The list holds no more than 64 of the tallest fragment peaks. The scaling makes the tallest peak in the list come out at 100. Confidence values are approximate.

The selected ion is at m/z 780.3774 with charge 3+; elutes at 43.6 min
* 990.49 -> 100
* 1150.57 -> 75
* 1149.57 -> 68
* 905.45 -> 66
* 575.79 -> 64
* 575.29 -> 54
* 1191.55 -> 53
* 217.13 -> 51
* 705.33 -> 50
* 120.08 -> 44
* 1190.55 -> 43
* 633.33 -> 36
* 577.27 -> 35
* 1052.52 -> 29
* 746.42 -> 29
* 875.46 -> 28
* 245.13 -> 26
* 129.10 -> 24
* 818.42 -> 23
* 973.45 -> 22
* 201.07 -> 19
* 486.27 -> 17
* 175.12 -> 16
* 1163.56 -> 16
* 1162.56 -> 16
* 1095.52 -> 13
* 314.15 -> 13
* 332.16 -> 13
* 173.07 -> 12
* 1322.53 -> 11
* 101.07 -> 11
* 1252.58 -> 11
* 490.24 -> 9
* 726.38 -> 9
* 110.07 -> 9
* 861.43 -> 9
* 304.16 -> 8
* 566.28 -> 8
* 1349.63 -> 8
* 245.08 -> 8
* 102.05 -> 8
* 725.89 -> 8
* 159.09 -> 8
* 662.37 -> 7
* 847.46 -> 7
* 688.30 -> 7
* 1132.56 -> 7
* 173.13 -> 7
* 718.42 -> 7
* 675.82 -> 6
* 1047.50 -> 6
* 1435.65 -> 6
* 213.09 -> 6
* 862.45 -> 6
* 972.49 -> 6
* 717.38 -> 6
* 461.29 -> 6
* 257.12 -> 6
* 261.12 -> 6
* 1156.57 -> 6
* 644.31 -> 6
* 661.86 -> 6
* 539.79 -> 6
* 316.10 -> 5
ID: TRIDFIEDPCPFSIQSWER, probability 99%
Theoretical neutral mass: 2338.1052 Da; Share of listed intensity explained: 85%; Backbone bonds with an ion: 15 of 18; Observed mass: 2338.110 Da; Residues whose order the peaks leave open: T1-D4
Peak labels:
* 990.49 -> 100 [b8]
* 1150.57 -> 75 [y9+i]
* 1149.57 -> 68 [y9]
* 905.45 -> 66 [y7]
* 575.79 -> 64 [y9^2+i]
* 575.29 -> 54 [y9^2]
* 1191.55 -> 53 [b10+i]
* 217.13 -> 51 [internal PF-CO]
* 705.33 -> 50 [y5]
* 120.08 -> 44 [F immonium]
* 1190.55 -> 43 [b10]
* 633.33 -> 36 [b5]
* 577.27 -> 35 [y4]
* 1052.52 -> 29 [y8]
* 746.42 -> 29 [b6]
* 875.46 -> 28 [b7]
* 245.13 -> 26 [internal PF]
* 129.10 -> 24 [?]
* 818.42 -> 23 [y6]
* 973.45 -> 22 [?]
* 201.07 -> 19 [internal PC]
* 486.27 -> 17 [b4]
* 175.12 -> 16 [y1]
* 1163.56 -> 16 [a10+i]
* 1162.56 -> 16 [a10]
* 1095.52 -> 13 [?]
* 314.15 -> 13 [internal PFS-H2O]
* 332.16 -> 13 [internal PFS]
* 173.07 -> 12 [internal PC-CO]
* 1322.53 -> 11 [?]
* 101.07 -> 11 [Q immonium]
* 1252.58 -> 11 [y10]
* 490.24 -> 9 [y3]
* 726.38 -> 9 [?]
* 110.07 -> 9 [?]
* 861.43 -> 9 [?]
* 304.16 -> 8 [y2]
* 566.28 -> 8 [y9-H2O^2]
* 1349.63 -> 8 [y11]
* 245.08 -> 8 [internal ED]
* 102.05 -> 8 [E immonium]
* 725.89 -> 8 [?]
* 159.09 -> 8 [W immonium]
* 662.37 -> 7 [?]
* 847.46 -> 7 [?]
* 688.30 -> 7 [y5-NH3]
* 1132.56 -> 7 [?]
* 173.13 -> 7 [?]
* 718.42 -> 7 [a6]
* 675.82 -> 6 [?]
* 1047.50 -> 6 [?]
* 1435.65 -> 6 [?]
* 213.09 -> 6 [internal DP]
* 862.45 -> 6 [?]
* 972.49 -> 6 [b8-H2O]
* 717.38 -> 6 [?]
* 461.29 -> 6 [?]
* 257.12 -> 6 [?]
* 261.12 -> 6 [?]
* 1156.57 -> 6 [?]
* 644.31 -> 6 [b11^2]
* 661.86 -> 6 [?]
* 539.79 -> 6 [?]
* 316.10 -> 5 [internal DPC]

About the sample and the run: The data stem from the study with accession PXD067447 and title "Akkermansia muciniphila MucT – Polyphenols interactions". The biological material was derived from Akkermansia muciniphila ATCC BAA-835. The protein sample was treated with trypsin for digestion. Acquisition details: instrument Orbitrap Exploris 480, fragmentation HCD.